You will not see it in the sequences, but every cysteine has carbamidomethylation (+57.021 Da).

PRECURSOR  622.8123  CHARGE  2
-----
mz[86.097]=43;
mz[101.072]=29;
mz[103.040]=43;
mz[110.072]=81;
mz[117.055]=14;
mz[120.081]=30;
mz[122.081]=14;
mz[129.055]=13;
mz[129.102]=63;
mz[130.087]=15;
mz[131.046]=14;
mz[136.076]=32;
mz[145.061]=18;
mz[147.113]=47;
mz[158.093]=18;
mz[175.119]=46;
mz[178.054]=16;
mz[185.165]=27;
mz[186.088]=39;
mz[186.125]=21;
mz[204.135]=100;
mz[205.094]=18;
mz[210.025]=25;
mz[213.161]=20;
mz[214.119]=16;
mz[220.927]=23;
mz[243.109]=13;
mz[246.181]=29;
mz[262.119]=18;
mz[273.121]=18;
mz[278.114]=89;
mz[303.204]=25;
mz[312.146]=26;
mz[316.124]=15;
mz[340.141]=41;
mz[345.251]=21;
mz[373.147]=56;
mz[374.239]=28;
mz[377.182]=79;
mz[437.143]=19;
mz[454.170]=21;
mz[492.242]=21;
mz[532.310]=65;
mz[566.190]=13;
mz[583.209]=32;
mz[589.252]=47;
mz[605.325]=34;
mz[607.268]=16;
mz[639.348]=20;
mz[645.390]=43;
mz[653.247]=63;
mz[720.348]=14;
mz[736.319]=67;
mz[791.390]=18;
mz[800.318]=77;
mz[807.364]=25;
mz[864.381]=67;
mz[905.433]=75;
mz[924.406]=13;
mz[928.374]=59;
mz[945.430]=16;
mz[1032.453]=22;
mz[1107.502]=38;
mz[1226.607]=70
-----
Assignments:
147.113 → y(1)
204.135 → y(2)
303.204 → y(3)
374.239 → y(4)
532.310 → y(6)
645.390 → y(7)
186.088 → b(2)
243.109 → b(3)
129.102 → y(1)-H2O
130.087 → y(1)-NH3
186.125 → y(2)-H2O
454.170 → b(5)-NH3
583.209 → b(6)-NH3
101.072 → a(1)
158.093 → a(2)
86.097 → L/I immonium
Likeliest peptide: QGGNNELGTAVGK
Est. probability: 99%
Elemental formula: C50H85N17O20
Calculated mass: 1243.6157 Da
Intensity explained: 27%
Bond coverage: 8 of 12
Source protein: Large ribosomal subunit protein eL30 (RPL30, P14120)
Taxon: Saccharomyces cerevisiae
Termini: one end was not made by the enzyme

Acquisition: Organisms in this study: Chlamydomonas reinhardtii and Saccharomyces cerevisiae. Experimental condition: material: cell lysate; medium: full medium with 2% glucose; extract: GFP-Trap co-immunoprecipitation, on-bead tryptic digest. The sample was digested using trypsin. Instrument | Q Exactive HF. Multiply charged fragments may be listed at their singly charged m/z, since the data were charge-deconvoluted.